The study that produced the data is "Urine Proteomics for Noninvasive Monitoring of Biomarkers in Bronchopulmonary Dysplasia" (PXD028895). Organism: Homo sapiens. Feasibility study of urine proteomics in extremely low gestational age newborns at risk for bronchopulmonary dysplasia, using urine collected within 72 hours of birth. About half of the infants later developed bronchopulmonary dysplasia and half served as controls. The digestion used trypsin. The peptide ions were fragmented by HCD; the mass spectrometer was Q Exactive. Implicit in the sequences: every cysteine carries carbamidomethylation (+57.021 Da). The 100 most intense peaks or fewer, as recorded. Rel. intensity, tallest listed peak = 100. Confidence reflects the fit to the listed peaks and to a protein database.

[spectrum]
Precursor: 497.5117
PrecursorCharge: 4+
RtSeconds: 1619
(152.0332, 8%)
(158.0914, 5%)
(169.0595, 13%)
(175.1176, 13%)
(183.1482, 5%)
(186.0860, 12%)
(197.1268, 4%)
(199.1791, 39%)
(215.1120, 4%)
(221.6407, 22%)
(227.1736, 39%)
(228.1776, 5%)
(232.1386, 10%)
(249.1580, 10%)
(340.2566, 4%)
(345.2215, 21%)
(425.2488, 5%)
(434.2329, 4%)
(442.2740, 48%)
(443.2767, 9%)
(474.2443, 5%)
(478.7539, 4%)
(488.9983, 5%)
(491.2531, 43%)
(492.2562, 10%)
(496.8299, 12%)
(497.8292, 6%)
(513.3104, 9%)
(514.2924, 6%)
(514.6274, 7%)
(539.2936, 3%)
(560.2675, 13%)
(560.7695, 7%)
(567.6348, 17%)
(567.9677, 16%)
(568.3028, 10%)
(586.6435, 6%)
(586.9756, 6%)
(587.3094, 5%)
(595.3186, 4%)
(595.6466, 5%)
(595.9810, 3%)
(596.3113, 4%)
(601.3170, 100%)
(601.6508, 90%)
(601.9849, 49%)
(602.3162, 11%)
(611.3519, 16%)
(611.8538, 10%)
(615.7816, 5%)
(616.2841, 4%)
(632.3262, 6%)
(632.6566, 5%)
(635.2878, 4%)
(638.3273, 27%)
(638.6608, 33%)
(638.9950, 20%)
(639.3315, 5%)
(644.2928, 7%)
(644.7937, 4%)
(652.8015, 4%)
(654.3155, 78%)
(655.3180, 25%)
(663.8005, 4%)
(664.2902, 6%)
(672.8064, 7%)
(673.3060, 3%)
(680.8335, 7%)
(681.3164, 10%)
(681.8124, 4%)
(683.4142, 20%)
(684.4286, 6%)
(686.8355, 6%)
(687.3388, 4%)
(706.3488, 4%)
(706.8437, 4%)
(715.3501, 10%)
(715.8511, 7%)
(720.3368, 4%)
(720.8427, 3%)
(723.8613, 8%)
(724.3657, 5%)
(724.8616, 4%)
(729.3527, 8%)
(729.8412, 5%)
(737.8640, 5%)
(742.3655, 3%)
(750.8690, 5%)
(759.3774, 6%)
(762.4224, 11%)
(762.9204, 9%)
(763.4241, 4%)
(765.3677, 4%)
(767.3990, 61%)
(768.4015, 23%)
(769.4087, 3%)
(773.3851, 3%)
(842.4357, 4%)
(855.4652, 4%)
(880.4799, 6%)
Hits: {"GQTCYRPLRGDGLAPLGR": "99%"}
Calculated monoisotopic mass: 1986.0218 Da
Mass error: -2.0 ppm
Bond coverage: 12 of 17
Protein match: Cathepsin Z (CTSZ, Q9UBR2)
Precursor neutral mass: 1986.018 Da
What each peak is: 175.1176 -> y1+, 232.1386 -> y2+, 345.2215 -> y3+, 442.2740 -> y4+, 221.6407 -> y4++, 513.3104 -> y5+, 683.4142 -> y7+, 855.4652 -> y9+, 611.3519 -> y12++, 514.2924 -> y14+++, 567.6348 -> y15+++, 601.3170 -> y16+++, 186.0860 -> b2+, 652.8015 -> b11++, 681.3164 -> b12++, 737.8640 -> b13++, 215.1120 -> y2-NH3+, 425.2488 -> y4-NH3+, 762.4224 -> y14-NH3++, 842.4357 -> y15-NH3++, 169.0595 -> b2-NH3+, 644.2928 -> b11-NH3++, 672.8064 -> b12-NH3++, 729.3527 -> b13-NH3++, 158.0914 -> a2+, 539.2936 -> internal-PLRGD, 596.3113 -> internal-PLRGDG, 443.2767 -> y4+ M+1, 514.6274 -> y14+++ M+1, 567.9677 -> y15+++ M+1, 568.3028 -> y15+++ M+2, 601.6508 -> y16+++ M+1, 601.9849 -> y16+++ M+2, 602.3162 -> y16+++ M+3, 611.8538 -> y12++ M+1, 644.7937 -> b11-NH3++ M+1, 673.3060 -> b12-NH3++ M+1, 681.8124 -> b12++ M+1, 762.9204 -> y14-NH3++ M+1, 763.4241 -> y14-NH3++ M+2